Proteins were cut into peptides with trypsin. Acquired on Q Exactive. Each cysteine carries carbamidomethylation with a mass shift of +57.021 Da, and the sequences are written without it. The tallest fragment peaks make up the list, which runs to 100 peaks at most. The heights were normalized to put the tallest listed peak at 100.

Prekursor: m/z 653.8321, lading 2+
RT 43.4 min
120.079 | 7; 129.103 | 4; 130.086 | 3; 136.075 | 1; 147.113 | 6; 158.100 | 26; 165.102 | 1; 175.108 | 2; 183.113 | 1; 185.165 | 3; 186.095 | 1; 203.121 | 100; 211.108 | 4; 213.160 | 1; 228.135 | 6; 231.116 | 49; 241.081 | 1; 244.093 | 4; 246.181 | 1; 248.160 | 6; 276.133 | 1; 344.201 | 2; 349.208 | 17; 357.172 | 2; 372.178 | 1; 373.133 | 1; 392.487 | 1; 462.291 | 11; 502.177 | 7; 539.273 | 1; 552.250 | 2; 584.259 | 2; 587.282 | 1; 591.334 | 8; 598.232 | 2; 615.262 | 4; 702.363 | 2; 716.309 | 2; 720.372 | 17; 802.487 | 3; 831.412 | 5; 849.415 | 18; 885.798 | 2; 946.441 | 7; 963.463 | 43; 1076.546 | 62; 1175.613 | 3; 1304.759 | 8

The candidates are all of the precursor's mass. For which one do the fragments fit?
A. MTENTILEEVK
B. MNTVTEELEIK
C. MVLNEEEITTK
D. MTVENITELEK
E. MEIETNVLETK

C: MVLNEEEITTK. Matches (b and y ions) = 3 for A, 2 for B, 13 for C, 2 for D and 3 for E.

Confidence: very strong
Peak identities: 129.103 -> y1-H2O; 130.086 -> y1-NH3; 147.113 -> y1; 185.165 -> int VL-CO; 203.121 -> a2; 213.160 -> int VL; 228.135 -> int LN; 231.116 -> b2; 244.093 -> int NE; 248.160 -> y2; 344.201 -> b3; 349.208 -> y3; 372.178 -> int EEI; 373.133 -> int NEE; 462.291 -> y4; 502.177 -> int NEEE; 587.282 -> b5; 591.334 -> y5; 702.363 -> y6-H2O; 720.372 -> y6; 831.412 -> y7-H2O; 849.415 -> y7; 946.441 -> y8-NH3; 963.463 -> y8; 1076.546 -> y9; 1175.613 -> y10